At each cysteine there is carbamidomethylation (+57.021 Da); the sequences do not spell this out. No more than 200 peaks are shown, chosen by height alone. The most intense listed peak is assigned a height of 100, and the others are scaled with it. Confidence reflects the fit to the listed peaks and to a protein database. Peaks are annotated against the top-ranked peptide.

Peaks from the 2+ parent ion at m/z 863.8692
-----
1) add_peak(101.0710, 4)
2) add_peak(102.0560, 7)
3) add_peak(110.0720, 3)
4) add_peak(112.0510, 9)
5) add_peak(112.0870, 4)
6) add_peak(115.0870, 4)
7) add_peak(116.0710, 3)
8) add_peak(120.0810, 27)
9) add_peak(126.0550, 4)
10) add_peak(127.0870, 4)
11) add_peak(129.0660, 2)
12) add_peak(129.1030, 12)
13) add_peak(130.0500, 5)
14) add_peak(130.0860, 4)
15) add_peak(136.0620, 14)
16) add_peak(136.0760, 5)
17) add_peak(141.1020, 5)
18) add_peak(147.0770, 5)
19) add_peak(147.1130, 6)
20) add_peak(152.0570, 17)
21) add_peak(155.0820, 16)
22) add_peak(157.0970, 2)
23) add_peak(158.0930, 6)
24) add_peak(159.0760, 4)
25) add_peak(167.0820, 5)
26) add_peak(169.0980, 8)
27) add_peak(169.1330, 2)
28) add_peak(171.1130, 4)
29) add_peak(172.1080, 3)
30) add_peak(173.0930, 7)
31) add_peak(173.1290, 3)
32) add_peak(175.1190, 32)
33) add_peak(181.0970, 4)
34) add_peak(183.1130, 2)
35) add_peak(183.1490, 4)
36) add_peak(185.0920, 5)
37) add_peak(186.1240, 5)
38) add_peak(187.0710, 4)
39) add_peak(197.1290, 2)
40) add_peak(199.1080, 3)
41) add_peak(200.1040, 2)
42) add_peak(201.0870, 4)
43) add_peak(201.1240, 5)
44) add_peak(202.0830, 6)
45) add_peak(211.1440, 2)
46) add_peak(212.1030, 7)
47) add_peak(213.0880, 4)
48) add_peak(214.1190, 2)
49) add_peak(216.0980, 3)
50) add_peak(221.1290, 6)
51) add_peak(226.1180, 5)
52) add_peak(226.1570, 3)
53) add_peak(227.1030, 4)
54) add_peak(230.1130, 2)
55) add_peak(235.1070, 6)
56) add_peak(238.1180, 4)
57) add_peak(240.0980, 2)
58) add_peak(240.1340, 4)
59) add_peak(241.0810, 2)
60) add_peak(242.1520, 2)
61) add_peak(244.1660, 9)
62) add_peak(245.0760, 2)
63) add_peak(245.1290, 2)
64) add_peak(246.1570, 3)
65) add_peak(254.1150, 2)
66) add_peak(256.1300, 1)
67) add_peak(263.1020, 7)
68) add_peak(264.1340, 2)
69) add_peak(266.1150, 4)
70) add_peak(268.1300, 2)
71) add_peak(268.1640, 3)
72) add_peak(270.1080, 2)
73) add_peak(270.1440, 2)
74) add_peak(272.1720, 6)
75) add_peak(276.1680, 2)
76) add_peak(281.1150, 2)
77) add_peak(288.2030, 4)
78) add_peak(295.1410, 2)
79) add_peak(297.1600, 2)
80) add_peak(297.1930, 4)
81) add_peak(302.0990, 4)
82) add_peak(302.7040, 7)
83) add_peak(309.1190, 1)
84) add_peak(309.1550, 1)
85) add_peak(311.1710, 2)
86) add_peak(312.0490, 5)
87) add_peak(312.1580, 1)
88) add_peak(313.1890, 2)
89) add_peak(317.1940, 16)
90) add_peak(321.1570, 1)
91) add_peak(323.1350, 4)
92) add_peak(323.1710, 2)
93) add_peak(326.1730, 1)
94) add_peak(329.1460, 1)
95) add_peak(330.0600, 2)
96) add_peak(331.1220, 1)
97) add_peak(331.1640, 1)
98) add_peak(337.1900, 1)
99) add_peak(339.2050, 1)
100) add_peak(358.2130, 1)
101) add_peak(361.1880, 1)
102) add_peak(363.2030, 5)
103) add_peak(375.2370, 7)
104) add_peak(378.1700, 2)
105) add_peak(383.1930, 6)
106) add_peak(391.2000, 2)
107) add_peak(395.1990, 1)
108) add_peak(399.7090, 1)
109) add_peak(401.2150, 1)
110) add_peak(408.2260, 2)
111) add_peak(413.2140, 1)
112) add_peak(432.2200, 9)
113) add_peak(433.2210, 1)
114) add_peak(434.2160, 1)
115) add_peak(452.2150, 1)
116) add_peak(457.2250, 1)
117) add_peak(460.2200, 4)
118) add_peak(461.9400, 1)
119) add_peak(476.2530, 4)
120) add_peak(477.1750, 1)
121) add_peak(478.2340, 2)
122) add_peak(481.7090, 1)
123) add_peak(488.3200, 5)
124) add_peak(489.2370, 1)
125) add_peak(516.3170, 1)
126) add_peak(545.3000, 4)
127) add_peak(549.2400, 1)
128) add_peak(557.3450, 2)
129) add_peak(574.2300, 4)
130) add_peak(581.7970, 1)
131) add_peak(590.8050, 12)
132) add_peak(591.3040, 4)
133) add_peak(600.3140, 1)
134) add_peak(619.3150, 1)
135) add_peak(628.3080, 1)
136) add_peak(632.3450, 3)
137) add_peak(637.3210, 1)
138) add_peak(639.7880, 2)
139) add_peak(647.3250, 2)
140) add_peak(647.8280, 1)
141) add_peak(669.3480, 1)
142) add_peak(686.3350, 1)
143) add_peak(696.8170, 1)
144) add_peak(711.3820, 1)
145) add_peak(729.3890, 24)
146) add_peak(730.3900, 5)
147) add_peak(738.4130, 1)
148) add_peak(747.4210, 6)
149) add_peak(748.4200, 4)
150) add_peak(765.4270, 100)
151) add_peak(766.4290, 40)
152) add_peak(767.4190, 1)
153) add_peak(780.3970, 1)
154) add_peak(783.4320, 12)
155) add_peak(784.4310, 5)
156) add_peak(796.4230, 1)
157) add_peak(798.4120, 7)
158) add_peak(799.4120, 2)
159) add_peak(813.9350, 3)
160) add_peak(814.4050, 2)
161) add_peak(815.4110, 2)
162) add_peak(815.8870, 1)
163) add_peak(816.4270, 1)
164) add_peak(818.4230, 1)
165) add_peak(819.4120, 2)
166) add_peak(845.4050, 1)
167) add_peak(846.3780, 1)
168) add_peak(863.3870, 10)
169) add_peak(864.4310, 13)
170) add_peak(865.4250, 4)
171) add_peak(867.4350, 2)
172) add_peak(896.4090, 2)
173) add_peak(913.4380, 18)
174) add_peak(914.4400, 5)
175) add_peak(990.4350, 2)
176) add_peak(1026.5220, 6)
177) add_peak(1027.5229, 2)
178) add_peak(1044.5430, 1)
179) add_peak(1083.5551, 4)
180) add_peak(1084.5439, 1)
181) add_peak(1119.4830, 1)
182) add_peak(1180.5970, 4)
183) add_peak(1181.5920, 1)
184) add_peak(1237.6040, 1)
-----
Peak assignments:
E immonium 102.0560
R-NH3 immonium 112.0870
F immonium 120.0810
y1-NH3 158.0930
y1 175.1190
int. GPG 212.1030
a2 235.1070
y2 246.1570
b2 263.1020
int. PGL 268.1640
int. DEG 302.0990
y3 317.1940
int. PGLD 383.1930
y8-H3PO4²⁺ 399.7090
y4 432.2200
y4+i 433.2210
y9-H3PO4²⁺ 457.2250
y5 545.3000
y12-H3PO4²⁺ 590.8050
y12-H3PO4²⁺+i 591.3040
y13-H3PO4²⁺ 619.3150
y6 632.3450
y12²⁺ 639.7880
y7-H2O 711.3820
y7 729.3890
y7+i 730.3900
y8-H3PO4 798.4120
y8-H3PO4+i 799.4120
y9-H3PO4 913.4380
y9-H3PO4+i 914.4400
y10-H3PO4 1026.5220
y10-H3PO4+i 1027.5229
y11-H3PO4 1083.5551
y12-H3PO4 1180.5970
y12-H3PO4+i 1181.5920
y13-H3PO4 1237.6040
Likeliest peptide: FDEGPGLDS(ph)PSIDAAR 99%
Modified residues: phosphorylation on S9 | Matched intensity: 29% | Protein: AAA family ATPase (NCU08706, Q1K8W2) | Residues: 113-128 | Protein's organism: Neurospora crassa | Neutral mass: 1725.724 Da | Residues the ladder does not order: F1-D2, E3-G4, P5-S9

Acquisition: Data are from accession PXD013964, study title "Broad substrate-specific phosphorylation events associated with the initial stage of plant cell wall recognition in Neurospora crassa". Taxonomy: Neurospora crassa. The sample: strain: FGSC 2489; genotype: wild type; medium: Vogel's salts, pre-grown on 2% sucrose; treatment: cellobiose; dose: 0.5%; time: 2 minute; extract: IMAC phosphopeptide enrichment. Enzymatic digestion was performed using trypsin. Acquisition instrument: Q Exactive.